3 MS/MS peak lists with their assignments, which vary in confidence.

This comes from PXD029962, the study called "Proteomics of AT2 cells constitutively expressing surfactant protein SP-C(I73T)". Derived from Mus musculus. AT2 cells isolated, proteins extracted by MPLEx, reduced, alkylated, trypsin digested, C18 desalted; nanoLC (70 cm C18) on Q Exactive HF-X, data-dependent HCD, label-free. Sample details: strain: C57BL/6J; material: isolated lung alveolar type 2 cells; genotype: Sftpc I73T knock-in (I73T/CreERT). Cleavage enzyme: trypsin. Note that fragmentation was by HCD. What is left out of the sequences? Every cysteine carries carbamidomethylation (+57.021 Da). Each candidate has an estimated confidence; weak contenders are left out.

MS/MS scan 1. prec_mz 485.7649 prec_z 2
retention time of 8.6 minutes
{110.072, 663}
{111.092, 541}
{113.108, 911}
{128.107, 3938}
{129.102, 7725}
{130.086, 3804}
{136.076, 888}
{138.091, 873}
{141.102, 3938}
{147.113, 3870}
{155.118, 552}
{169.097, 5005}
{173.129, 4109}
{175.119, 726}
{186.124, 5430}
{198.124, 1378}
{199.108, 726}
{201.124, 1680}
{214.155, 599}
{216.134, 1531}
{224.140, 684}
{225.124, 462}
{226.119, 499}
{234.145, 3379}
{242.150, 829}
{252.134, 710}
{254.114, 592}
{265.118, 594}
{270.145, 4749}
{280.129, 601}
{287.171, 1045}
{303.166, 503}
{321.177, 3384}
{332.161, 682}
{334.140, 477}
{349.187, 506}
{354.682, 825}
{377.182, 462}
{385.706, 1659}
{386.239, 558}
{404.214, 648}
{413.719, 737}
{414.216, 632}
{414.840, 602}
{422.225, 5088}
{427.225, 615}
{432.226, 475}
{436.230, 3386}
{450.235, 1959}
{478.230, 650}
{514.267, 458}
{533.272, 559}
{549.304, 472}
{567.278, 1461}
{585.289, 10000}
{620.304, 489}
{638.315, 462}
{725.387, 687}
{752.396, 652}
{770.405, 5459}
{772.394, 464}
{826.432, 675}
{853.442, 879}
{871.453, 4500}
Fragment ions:
129.102  y1-H2O
130.086  y1-NH3
136.076  imm Y
147.113  y1
216.134  y2-H2O
234.145  y2
287.171  ASK internal
303.166  y3-H2O
321.177  y3
386.239  b4
404.214  y4-H2O
422.225  y4
427.225  y8-H2O^2
436.230  y8^2
450.235  ASKY internal
549.304  b5
567.278  y5-H2O
585.289  y5
853.442  y8-H2O
871.453  y8
Plausible peptides:
1. VASKYTSSK (prob. 0.45)
2. AVSKYTSSK (prob. 0.30)

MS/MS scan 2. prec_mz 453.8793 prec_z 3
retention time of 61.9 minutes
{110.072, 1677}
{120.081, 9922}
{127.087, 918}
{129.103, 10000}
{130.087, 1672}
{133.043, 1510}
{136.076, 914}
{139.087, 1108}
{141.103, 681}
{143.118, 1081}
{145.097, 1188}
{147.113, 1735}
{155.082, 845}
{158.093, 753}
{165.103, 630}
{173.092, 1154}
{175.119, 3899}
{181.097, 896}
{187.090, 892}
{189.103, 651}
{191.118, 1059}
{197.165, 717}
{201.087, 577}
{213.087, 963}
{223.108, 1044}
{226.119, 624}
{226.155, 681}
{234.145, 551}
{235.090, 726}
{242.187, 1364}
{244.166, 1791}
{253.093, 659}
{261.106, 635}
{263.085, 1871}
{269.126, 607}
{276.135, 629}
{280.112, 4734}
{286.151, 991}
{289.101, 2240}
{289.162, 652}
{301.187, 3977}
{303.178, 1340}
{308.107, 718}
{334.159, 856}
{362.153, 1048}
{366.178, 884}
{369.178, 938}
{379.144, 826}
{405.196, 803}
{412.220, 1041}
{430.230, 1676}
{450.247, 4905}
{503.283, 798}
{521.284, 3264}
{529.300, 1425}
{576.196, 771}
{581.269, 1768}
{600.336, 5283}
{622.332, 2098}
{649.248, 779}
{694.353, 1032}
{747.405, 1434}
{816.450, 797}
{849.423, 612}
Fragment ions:
120.081  imm F
158.093  y1-NH3
175.119  y1
263.085  b2
286.151  y2-NH3
303.178  y2
334.159  a3
362.153  b3
450.247  y3
521.284  y4
622.332  y5
649.248  b6-H2O
849.423  y8-H2O
Plausible peptides:
1. MMVMSSATAFQR (prob. 0.75)

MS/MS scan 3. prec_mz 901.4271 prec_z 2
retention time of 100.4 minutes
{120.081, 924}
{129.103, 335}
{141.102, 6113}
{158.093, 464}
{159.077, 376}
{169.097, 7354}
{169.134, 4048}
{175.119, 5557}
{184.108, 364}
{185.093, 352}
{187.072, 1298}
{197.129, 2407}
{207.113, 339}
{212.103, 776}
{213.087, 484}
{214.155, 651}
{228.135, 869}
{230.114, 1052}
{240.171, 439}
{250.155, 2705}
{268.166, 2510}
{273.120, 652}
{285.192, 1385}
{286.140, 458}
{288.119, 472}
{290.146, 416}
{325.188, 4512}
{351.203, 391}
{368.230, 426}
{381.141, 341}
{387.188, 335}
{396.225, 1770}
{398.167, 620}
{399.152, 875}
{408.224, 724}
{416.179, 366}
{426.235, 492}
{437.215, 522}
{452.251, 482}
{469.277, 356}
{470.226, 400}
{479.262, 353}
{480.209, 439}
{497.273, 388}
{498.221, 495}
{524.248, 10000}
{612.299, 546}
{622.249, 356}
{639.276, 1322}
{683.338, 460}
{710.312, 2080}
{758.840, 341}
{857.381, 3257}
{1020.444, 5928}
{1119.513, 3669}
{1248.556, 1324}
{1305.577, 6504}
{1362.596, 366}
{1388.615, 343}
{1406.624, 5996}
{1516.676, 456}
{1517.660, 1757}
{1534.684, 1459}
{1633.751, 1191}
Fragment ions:
120.081  imm F
141.102  a2
158.093  y1-NH3
159.077  TG internal
169.097  b2
169.134  PV-CO internal
175.119  y1
187.072  GE internal
197.129  PV internal
212.103  QT-H2O internal
228.135  VQ internal
230.114  QT internal
240.171  a3
250.155  b3-H2O
268.166  b3
273.120  y2-NH3
286.140  GEV internal
288.119  TGE internal
290.146  y2
325.188  PVQ internal
368.230  a4
387.188  TGEV internal
396.225  b4
416.179  QTGE internal
426.235  PVQT internal
437.215  y3
469.277  a5
479.262  b5-H2O
497.273  b5
524.248  y4
612.299  PVQTGE internal
622.249  y5-NH3
639.276  y5
683.338  b7
710.312  y6
758.840  y13-H2O^2
857.381  y7
1020.444  y8
1119.513  y9
1248.556  y10
1305.577  y11
1388.615  y12-H2O
1406.624  y12
1516.676  y13-H2O
1517.660  y13-NH3
1534.684  y13
1633.751  y14
Plausible peptides:
1. APVQTGEVYFADSFDR (prob. 0.75)